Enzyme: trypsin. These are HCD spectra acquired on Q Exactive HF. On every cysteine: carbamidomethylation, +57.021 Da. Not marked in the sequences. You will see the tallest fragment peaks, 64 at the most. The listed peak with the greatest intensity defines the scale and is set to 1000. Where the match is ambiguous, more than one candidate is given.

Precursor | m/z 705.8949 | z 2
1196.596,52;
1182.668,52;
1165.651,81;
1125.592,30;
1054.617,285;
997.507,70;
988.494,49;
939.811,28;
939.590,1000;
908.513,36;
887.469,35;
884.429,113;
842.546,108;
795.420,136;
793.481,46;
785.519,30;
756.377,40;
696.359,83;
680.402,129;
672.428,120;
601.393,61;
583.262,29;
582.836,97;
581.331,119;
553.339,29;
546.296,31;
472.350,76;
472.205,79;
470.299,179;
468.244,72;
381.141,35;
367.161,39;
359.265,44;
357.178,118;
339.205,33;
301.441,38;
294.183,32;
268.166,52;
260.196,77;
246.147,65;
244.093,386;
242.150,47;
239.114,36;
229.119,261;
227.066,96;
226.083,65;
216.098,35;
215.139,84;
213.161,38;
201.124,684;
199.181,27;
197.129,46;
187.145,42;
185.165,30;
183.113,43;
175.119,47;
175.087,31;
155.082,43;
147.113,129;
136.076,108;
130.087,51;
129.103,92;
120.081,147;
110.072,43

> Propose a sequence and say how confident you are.
DLQDPGLAEIVLK, probability 0.99

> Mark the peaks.
y1 147.113, y2 260.196, y3 359.265, y4 472.350, y5 601.393, y6 672.428, y7 785.519, y9 939.590, y9^2+ 470.299, y10 1054.617, y11 1182.668, b2 229.119, b3 357.178, b4 472.205, y1-H2O 129.103, y1-NH3 130.087, y11-NH3 1165.651, y11-H2O^2+ 582.836, a2 201.124, internal PG 155.082, internal IV-CO 185.165, internal IV 213.161, internal QD-CO 216.098, internal LQ 242.150, internal QD 244.093, internal PGL 268.166, internal PGLA 339.205, internal PGLAE 468.244, internal PGLAEI 581.331

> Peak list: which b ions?
b2, b3 and b4.